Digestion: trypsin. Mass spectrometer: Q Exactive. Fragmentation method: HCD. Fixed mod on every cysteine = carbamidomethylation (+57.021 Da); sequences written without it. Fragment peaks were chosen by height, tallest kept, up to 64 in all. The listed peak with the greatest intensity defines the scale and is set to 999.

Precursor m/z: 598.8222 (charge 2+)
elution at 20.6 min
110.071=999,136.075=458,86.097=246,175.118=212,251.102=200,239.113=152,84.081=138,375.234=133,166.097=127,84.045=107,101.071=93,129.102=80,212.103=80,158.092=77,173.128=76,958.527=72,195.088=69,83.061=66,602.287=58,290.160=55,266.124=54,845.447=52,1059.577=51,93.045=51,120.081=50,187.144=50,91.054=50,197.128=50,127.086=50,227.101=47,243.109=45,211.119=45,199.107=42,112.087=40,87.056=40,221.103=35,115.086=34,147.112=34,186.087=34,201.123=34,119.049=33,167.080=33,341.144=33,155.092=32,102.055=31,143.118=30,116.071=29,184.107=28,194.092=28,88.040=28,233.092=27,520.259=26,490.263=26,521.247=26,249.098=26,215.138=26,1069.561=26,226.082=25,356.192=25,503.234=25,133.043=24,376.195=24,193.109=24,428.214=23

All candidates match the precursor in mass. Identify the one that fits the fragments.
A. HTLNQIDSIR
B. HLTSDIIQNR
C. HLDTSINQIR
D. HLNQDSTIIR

Option A, HTLNQIDSIR. Tally of matched b and y ions: 7 for A, 3 for B, 2 for C and 2 for D.

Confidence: secure
Peak labels: 84.045 -> imm. Q-NH3, 86.097 -> imm. L/I, 87.056 -> imm. N, 88.040 -> imm. D, 101.071 -> imm. Q, 110.071 -> imm. H, 112.087 -> imm. R-NH3, 158.092 -> y1-NH3, 173.128 -> int(SI-CO), 175.118 -> y1, 187.144 -> int(TL-CO), 197.128 -> int(TL-H2O), 201.123 -> int(SI), 211.119 -> a2, 215.138 -> int(TL), 221.103 -> b2-H2O, 239.113 -> b2, 243.109 -> int(NQ), 356.192 -> int(LNQ), 375.234 -> y3, 490.263 -> y4, 845.447 -> y7, 958.527 -> y8, 1059.577 -> y9